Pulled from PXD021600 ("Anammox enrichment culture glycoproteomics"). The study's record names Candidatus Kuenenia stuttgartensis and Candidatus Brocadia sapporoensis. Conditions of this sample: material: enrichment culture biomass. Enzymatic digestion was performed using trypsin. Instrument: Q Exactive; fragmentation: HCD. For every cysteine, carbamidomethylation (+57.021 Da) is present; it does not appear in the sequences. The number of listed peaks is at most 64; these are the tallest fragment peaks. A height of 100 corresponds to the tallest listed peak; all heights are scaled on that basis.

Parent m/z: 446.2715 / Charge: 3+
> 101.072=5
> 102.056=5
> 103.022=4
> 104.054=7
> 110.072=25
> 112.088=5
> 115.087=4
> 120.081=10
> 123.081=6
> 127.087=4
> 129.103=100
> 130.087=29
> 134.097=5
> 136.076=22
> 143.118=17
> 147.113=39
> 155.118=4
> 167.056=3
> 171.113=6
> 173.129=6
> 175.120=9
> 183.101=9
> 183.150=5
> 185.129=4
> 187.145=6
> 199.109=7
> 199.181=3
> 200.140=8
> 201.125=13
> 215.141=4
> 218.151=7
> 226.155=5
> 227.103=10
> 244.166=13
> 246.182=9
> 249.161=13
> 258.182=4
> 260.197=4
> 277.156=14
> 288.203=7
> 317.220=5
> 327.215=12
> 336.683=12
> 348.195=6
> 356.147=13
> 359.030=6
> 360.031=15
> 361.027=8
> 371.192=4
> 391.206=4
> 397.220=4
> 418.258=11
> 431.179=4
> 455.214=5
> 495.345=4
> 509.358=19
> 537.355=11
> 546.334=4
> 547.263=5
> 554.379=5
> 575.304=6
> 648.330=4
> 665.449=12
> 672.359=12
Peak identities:
  147.11 y1 +K
  218.15 y2 +A
  317.22 y3 +V
  575.30 y5 +EE
  672.36 y6 +P
  336.68 y6²⁺
  171.11 b2 +AV
  327.22 b3 +R
  537.36 b5 +PI
  665.45 b6 +K
  129.10 y1-H2O
  130.09 y1-NH3
  200.14 y2-H2O
  201.13 y2-NH3
  143.12 a2
  509.36 a5
  356.15 int PEE
  455.21 int PEEV
  495.35 int RPIK
  102.06 E immonium
  112.09 R-NH3 immonium
Hits:
#1 AVRPIKPEEVAK - confident, 99%
Calculated mass: 1335.7874 Da
Error: +3.9 ppm
Backbone bonds with an ion: 8 of 11
From protein: Glucose-6-phosphate 1-dehydrogenase (zwf, Q1PUZ2)
Position in protein: 297-308